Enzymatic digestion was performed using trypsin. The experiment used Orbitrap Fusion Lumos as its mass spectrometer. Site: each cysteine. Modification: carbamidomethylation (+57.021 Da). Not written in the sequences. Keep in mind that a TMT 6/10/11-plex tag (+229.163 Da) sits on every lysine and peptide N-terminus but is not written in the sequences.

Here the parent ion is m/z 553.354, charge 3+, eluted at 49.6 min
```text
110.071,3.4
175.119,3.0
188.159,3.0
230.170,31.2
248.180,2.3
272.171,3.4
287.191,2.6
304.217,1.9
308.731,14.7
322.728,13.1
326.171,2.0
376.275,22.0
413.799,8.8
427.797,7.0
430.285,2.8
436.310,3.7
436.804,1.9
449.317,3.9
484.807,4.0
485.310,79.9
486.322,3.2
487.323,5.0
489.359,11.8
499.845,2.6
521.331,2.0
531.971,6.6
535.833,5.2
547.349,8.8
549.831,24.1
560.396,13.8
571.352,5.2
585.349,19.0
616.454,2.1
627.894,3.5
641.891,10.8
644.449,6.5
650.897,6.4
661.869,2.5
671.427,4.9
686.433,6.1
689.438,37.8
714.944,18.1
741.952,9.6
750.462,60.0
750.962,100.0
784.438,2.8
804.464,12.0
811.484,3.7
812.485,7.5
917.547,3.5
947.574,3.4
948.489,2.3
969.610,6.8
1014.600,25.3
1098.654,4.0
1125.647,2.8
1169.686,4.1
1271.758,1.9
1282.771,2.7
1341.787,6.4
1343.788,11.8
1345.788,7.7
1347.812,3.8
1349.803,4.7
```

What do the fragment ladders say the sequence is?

The uncharged mass of the precursor at m/z 553.354 (3+) is 1657.040 Da.

Beginning at water plus a proton (19.018), read the y ions from the C-terminus:
y1 376.275: +357.257 = K(+229.16)
y2 489.359: +113.084 = L/I
y3 560.396: +71.037 = A
y4 689.438: +129.042 = E
y5 804.464: +115.026 = D
y6 917.547: +113.083 = L/I
y7 1014.600: +97.053 = P
From: last y ion; to: whole peptide (MH+); difference: 643.45 = possibly G + K(+229.16), after taking off the terminal +229.16

b ladder, starting at 1.007 for a proton, read from the N-terminus:
b1 287.191: +286.184 = G with the terminal +229.16
b2 644.449: +357.258 = K(+229.16)
b? 969.610: +325.161 = residues not identified by this step
b? 1098.654: +129.044 = E
b? 1169.686: +71.032 = A
b? 1282.771: +113.085 = L/I
Last b -> MH+ - H2O (whole peptide): 357.27 = K(+229.16)

The matched peptide reads GKPLDEALK and has a calculated mass of 1657.038 Da. The ladders do not distinguish L from I.

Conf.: near certain, 99%
Annotation: 376.275 (y1), 489.359 (y2), 560.396 (y3), 689.438 (y4), 804.464 (y5), 917.547 (y6), 1014.600 (y7), 686.433 (y8++), 287.191 (b1), 644.449 (b2), 322.728 (b2++), 427.797 (b4++), 969.610 (b5), 485.310 (b5++), 1098.654 (b6), 549.831 (b6++), 1169.686 (b7), 585.349 (b7++), 1282.771 (b8), 641.891 (b8++), 671.427 (y4-H2O), 616.454 (a2), 547.349 (precursor-H2O+++), 326.171 (PLD internal), 230.170 (whole tag)